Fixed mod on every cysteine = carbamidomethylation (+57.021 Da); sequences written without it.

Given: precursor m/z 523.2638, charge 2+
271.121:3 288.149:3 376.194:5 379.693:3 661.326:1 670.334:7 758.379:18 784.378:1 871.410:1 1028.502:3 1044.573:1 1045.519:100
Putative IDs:
#1 MRPAVDGGSR [0.99]
Formula: C41H72N16O14S | Monoisotopic mass: 1044.5135 Da | Precursor error: -0.4 ppm | Intensity explained: 97% | Bond coverage: 5 of 9 | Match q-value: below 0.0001 | Protein match: site-specific DNA-methyltransferase (adenine-specific) (CCNA_00656, A0A0H3C6A9) | Protein's organism: Caulobacter vibrioides | Precursor neutral mass: 1044.513 Da
Peak labels: 376.19 y4, 661.33 y7, 758.38 y8, 379.69 y8²⁺, 288.15 b2, 670.33 b6, 784.38 b8, 871.41 b9, 271.12 b2-NH3, 1045.52 parent

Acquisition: Taxonomy: Caulobacter vibrioides NA1000. Sample conditions: strain: NA1000; material: whole cells. enzyme=trypsin. MS instrument: timsTOF Pro.